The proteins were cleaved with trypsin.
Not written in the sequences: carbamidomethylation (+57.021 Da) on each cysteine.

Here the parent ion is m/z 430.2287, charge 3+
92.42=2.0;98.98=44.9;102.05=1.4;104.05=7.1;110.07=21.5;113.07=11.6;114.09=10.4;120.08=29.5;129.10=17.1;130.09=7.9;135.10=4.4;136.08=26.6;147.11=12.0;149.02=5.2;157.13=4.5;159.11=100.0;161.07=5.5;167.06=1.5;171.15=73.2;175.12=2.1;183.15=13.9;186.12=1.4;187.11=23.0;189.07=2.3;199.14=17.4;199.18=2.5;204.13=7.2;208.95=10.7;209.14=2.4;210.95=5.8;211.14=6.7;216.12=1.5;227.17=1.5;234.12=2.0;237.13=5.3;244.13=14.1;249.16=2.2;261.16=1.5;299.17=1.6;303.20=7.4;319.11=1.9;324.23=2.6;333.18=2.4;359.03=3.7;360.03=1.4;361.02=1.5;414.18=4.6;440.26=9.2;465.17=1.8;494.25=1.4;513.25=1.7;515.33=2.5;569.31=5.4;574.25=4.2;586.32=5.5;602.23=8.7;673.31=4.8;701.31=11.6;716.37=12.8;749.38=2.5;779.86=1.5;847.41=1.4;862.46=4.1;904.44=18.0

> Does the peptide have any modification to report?
No modification to report.

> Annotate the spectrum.
147.11	y1
204.13	y2
303.20	y3
440.26	y4
569.31	y5
716.37	y6
847.41	y7
904.44	y8
199.14	b2
129.10	y1-H2O
130.09	y1-NH3
186.12	y2-H2O
187.11	y2-NH3
171.15	a2
244.13	SVG internal
414.18	FEH internal
513.25	FEHV internal
102.05	E immonium
104.05	M immonium
110.07	H immonium
120.08	F immonium

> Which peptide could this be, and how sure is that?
{"VVSVGMFEHVGK": "high"}

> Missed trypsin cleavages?
Zero missed sites.

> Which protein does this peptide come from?
Class I SAM-dependent methyltransferase (F7209_04370, A0ABD6HIG3, Helicobacter pylori), residues 233 to 244; the same sequence is also encoded elsewhere (other genes: 26).

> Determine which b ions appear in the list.
b2.